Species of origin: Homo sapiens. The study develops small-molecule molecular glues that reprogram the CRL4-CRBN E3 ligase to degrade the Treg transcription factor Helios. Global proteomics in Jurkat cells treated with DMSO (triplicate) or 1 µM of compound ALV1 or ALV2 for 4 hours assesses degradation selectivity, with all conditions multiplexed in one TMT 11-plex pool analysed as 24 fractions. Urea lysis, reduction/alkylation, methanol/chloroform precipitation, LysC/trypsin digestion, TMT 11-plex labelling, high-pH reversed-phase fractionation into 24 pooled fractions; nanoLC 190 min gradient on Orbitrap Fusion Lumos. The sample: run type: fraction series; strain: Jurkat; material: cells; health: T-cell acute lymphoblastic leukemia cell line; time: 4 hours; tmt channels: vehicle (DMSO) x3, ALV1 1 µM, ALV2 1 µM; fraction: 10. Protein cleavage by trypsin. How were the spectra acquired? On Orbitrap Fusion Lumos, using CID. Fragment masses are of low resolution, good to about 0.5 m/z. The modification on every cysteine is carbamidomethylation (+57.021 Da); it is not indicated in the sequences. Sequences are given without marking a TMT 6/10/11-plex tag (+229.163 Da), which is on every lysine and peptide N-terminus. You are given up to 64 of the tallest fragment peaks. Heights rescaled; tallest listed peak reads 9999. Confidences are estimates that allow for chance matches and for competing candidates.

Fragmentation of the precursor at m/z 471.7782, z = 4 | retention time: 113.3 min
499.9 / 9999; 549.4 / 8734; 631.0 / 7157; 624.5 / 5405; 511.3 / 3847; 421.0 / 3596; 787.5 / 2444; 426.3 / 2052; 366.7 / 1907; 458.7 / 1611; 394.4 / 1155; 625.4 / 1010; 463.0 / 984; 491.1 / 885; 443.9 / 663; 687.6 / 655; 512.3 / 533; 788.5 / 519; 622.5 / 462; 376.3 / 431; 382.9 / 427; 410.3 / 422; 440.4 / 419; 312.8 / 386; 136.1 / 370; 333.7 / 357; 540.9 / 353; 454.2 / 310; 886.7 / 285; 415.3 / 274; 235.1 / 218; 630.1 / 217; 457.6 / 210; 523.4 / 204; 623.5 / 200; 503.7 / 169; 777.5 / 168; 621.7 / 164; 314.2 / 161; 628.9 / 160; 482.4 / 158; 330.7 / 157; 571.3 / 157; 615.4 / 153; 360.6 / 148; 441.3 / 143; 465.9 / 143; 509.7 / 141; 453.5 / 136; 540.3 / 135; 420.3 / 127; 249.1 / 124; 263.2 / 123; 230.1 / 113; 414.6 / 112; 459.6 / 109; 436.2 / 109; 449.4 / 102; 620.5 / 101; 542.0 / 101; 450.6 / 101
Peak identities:
| m/z | ion |
|---|---|
| 376.3 | y1 +K |
| 382.9 | y4++ +HNH |
| 426.3 | y5++ +S |
| 499.9 | y6++ +F |
| 549.4 | y7++ +V |
| 366.7 | y7+++ |
| 631.0 | y8++ +Y |
| 421.0 | y8+++ |
| 687.6 | y9++ +L |
| 458.7 | y9+++ |
| 440.4 | b2 +PL |
| 511.3 | b3 +A |
| 624.5 | b4 +L |
| 787.5 | b5 +Y |
| 394.4 | b5++ |
| 886.7 | b6 +V |
| 443.9 | b6++ |
| 491.1 | y6-H2O++ |
| 136.1 | imm. Y |
| 441.3 | b2 iso1 |
| 512.3 | b3 iso1 |
| 625.4 | b4 iso1 |
| 788.5 | b5 iso1 |
What it could be: {"PLALYVFSHNHK": "99%"}
PTMs: only the fixed ones; Precursor error: +0.7 ppm; Bonds covered: 8 of 11; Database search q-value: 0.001; From protein: Aldehyde dehydrogenase family 3 member A2 (ALDH3A2, P51648); Protein positions: 358-369; Order not shown by the fragments: P1-L2, H9-H11